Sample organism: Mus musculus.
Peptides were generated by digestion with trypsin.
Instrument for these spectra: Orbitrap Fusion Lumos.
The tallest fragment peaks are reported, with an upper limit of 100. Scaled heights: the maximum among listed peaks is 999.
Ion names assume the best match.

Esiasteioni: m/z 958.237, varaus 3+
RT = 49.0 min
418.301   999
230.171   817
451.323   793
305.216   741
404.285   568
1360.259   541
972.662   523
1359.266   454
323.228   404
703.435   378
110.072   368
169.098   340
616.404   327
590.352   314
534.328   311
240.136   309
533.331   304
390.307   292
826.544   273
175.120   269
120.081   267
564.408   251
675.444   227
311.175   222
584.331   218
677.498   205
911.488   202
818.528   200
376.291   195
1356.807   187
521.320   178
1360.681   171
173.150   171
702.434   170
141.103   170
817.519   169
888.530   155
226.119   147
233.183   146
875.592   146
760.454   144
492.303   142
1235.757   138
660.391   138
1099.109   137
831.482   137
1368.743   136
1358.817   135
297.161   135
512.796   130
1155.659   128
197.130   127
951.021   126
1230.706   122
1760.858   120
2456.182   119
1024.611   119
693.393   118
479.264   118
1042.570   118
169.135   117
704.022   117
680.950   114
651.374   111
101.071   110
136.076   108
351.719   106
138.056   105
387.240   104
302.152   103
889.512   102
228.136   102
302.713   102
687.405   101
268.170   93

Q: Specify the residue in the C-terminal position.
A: Lysine, i.e. K.

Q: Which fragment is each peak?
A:
ion	m/z
y1	451.323
y2	564.408
y3	677.498
y5	875.592
y6	972.662
b1	404.285
b2	533.331
b3	590.352
b4	703.435
b5	760.454
b6	831.482
b7	888.530
b13++	693.393
b18++	951.021
b13-NH3	1368.743
a1	376.291
a4	675.444
internal-GLG	228.136
internal-PFG	302.152
imm(F)	120.081
cleaved tag	305.216

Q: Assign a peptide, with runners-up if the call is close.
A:
1. [+304.2071]-VEGLGAGVGGAGRPFGLTPPTILK[+304.2071] | near certain, 99%

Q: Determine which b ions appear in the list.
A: b1, b2, b3, b4, b5, b6, b7, b13 and b18.